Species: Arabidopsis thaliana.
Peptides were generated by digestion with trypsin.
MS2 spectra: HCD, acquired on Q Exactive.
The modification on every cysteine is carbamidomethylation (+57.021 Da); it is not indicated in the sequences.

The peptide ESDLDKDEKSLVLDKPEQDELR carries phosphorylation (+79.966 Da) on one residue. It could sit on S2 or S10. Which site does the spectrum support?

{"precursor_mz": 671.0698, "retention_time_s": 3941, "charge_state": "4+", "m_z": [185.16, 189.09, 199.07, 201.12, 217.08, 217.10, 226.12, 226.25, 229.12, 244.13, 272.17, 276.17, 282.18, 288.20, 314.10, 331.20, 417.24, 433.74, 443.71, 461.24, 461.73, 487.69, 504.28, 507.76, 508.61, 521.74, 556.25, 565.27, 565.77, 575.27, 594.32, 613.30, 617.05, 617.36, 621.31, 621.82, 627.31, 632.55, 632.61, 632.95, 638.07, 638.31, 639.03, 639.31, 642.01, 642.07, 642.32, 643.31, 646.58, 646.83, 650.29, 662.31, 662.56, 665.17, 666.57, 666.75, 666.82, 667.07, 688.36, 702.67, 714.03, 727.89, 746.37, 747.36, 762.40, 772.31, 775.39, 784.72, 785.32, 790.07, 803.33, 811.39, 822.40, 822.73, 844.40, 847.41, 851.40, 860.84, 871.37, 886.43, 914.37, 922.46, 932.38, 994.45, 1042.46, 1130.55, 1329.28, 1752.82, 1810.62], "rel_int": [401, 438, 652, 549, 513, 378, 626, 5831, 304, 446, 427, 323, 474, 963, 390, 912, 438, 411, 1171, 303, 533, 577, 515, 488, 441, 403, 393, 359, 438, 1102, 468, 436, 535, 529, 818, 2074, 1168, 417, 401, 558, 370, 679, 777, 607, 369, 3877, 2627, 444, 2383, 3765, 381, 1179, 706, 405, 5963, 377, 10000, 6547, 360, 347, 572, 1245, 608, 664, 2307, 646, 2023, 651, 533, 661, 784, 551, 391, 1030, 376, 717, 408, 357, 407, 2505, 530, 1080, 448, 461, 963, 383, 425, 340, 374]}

The site is S10, that is, ESDLDKDEKS(ph)LVLDKPEQDELR. When tested against y(18)+++ at 746.37, b(7)+ at 803.33 and y(13)++ at 811.39, the placement at S10 holds and the placement at S2 does not.

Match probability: 99%
Matched peaks: {"a(2)+": 189.09, "b(2)-H2O+": 199.07, "DL-CO internal": 201.12, "b(2)+": 217.08, "DL internal": 229.12, "DK internal": 244.13, "y(2)+": 288.20, "b(3)-H2O+": 314.10, "y(3)+": 417.24, "y(7)++": 443.71, "y(8)++": 507.76, "b(9)-H2O++": 521.74, "y(9)++": 565.27, "y(10)-NH3++": 613.30, "y(20)++++": 617.05, "y(10)++": 621.82, "y(5)-H2O+": 642.32, "y(5)-NH3+": 643.31, "prec-H3PO4++++": 646.58, "prec-H3PO4++++ 13C": 646.83, "prec-H2O++++": 666.57, "prec-NH3++++": 666.82, "prec-NH3++++ 13C": 667.07, "y(12)++": 727.89, "y(18)+++": 746.37, "y(13)-H3PO4++": 762.40, "b(7)-H2O+": 785.32, "b(7)+": 803.33, "y(13)++": 811.39, "y(20)+++": 822.40, "y(20)+++ 13C": 822.73, "y(21)+++": 851.40, "y(7)+": 886.43, "b(8)-H2O+": 914.37, "b(8)+": 932.38, "b(9)-H2O+": 1042.46}